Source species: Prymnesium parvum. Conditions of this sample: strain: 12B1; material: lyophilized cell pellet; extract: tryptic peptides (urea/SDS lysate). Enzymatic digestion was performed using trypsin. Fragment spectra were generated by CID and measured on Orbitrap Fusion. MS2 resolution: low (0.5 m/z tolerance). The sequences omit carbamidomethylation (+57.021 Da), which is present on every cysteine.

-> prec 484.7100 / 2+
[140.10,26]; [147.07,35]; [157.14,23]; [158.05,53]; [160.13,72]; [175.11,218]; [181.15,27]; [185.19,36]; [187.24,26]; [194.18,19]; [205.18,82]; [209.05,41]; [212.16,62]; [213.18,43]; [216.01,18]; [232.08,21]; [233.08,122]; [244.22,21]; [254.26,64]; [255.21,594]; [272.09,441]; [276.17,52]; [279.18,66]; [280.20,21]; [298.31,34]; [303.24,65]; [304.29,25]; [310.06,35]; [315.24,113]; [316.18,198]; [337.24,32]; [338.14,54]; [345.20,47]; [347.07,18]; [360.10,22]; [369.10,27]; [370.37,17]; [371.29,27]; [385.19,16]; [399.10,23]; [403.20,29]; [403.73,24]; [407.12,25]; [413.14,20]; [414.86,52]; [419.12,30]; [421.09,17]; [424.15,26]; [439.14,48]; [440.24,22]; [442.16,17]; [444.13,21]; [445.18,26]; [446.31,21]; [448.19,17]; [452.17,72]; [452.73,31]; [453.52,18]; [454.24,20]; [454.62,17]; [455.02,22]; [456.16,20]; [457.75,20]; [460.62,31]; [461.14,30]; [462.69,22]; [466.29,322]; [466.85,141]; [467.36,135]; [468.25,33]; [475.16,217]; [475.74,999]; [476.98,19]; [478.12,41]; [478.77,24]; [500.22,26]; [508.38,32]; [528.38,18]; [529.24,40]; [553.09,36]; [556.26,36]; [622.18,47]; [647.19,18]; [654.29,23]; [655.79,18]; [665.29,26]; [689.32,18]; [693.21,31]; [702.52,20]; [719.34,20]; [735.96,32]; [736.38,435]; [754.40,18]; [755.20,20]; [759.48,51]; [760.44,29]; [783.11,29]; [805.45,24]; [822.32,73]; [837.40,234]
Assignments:
475.74  parent-H2O^2
736.38  y6
837.40  y7
233.08  b2
205.18  a2
822.32  b7
276.17  y2
147.07  y1
693.21  b6
461.14  b4
407.12  y3
444.13  b4-NH3
719.34  y6-NH3
Peptide matches:
1) MTNNTMEK 99%
Formula: C37H65N11O15S2; Theoretical neutral mass: 967.4103 Da; Precursor mass error: -5.0 ppm; Share of listed intensity explained: 31%; Backbone bonds with an ion: 6 of 7; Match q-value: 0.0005; Protein: Ion transport domain-containing protein (AB1Y20_002365, A0AB34J8Y3); Species: Prymnesium parvum; Measured neutral mass: 967.405 Da